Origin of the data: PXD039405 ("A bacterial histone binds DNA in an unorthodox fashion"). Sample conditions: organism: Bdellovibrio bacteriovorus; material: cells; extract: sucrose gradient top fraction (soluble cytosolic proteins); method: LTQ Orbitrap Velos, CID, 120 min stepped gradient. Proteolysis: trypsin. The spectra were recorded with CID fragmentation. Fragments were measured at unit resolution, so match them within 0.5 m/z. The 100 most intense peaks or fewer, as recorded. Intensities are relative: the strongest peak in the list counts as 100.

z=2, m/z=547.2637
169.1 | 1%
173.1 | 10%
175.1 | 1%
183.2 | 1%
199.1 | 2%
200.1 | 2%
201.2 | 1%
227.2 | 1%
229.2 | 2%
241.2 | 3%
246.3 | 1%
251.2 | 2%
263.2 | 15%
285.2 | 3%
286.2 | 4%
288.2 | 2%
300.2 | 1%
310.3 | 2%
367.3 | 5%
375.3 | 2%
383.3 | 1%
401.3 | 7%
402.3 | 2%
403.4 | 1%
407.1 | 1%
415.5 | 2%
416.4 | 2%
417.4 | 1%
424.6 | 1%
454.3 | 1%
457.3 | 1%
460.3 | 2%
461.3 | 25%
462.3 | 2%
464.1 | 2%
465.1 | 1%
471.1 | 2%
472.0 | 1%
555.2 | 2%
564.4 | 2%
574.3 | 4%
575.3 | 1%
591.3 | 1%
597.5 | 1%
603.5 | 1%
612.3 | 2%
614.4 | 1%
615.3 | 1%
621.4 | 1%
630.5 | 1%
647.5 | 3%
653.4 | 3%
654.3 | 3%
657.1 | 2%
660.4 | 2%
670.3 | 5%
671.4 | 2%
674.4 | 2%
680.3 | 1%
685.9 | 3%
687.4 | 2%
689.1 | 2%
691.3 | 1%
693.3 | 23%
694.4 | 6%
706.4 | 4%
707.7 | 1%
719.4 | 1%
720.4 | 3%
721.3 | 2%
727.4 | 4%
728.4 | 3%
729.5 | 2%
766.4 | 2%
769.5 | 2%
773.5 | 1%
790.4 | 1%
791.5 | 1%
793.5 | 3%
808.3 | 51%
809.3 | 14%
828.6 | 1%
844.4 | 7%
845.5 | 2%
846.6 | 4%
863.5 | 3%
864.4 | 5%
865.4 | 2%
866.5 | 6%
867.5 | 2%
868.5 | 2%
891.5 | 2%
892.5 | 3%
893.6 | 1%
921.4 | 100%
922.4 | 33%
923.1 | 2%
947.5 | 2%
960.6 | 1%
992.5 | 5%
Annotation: 173.1 = b2; 286.2 = b3; 310.3 = y2; 367.3 = y3; 401.3 = b4; 402.3 = b4 M+1; 461.3 = y7^2+; 693.3 = y5; 694.4 = y5 M+1; 727.4 = b6; 808.3 = y6; 809.3 = y6 M+1; 921.4 = y7; 922.4 = y7 M+1; 947.5 = b8; 992.5 = y8
Likeliest peptide: TALDYYGYK [99%]
PTMs: none
Explained intensity: 61%
Cleavages seen: 7 of 8
Protein: Uncharacterized protein (B9G79_06790, A0A1Z3N781)
Protein positions: 82-90
Species: Bdellovibrio bacteriovorus